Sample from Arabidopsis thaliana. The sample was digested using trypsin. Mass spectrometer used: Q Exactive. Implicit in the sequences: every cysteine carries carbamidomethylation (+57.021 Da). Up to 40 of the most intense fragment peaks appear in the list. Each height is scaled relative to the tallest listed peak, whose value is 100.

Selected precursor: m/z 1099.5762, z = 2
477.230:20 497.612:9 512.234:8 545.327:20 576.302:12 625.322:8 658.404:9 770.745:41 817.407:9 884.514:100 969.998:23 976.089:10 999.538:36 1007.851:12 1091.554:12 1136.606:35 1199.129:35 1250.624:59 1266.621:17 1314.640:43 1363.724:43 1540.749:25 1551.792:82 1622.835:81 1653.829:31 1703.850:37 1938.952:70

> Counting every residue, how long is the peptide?
It contains 20 residues.

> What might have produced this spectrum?
FITDVASTINHDPEIGDLLK (confidence 0.99)

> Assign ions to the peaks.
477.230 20 b_4
497.612 9 n/a
512.234 8 int(PEIGD)
545.327 20 y_5
576.302 12 b_5
625.322 8 int(PEIGDL)
658.404 9 y_6
770.745 41 n/a
817.407 9 b_8-H2O
884.514 100 y_8
969.998 23 n/a
976.089 10 n/a
999.538 36 y_9
1007.851 12 n/a
1091.554 12 n/a
1136.606 35 y_10
1199.129 35 n/a
1250.624 59 y_11
1266.621 17 n/a
1314.640 43 b_12
1363.724 43 y_12
1540.749 25 b_14
1551.792 82 y_14
1622.835 81 y_15
1653.829 31 b_15
1703.850 37 n/a
1938.952 70 b_18

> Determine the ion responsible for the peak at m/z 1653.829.
m/z 1653.829 is identified as b_15, representing the first 15 residues (FITDVASTINHDPEI), charge 1+.

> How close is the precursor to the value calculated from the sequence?
The m/z calculates to 1099.5706, so the error is +5.1 ppm.

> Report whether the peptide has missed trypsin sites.
No.